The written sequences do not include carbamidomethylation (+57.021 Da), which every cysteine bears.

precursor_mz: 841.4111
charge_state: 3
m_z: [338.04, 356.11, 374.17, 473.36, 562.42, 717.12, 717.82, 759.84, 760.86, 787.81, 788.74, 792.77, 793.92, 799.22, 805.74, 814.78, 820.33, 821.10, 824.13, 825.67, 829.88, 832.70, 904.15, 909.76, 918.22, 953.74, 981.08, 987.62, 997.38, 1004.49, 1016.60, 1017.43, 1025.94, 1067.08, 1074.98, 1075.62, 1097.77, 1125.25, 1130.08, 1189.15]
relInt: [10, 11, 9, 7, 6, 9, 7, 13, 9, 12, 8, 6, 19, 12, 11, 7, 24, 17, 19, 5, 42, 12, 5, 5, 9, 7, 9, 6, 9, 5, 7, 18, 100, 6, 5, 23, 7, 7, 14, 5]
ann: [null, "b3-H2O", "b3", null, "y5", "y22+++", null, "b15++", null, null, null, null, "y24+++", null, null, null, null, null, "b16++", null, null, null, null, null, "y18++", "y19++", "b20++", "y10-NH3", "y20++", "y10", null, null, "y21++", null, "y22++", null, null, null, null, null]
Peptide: (ac)-TTEVGSASEVKKGSDQAGADASKEK (99%)
Monoisotopic mass: 2521.2144 Da
Matched intensity: 45%
Protein's organism: Mus musculus
Precursor neutral mass: 2521.211 Da

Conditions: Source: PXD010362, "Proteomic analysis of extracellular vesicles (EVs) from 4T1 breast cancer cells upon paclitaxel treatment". Taxonomy: Mus musculus. Conditions of this sample: strain: 4T1; material: extracellular vesicles; treatment: paclitaxel; time: 72 h; medium: EV-depleted medium with 5% FBS. Mass spectrometer used: LTQ Orbitrap Elite. Fragments were measured at unit resolution, so match them within 0.5 m/z.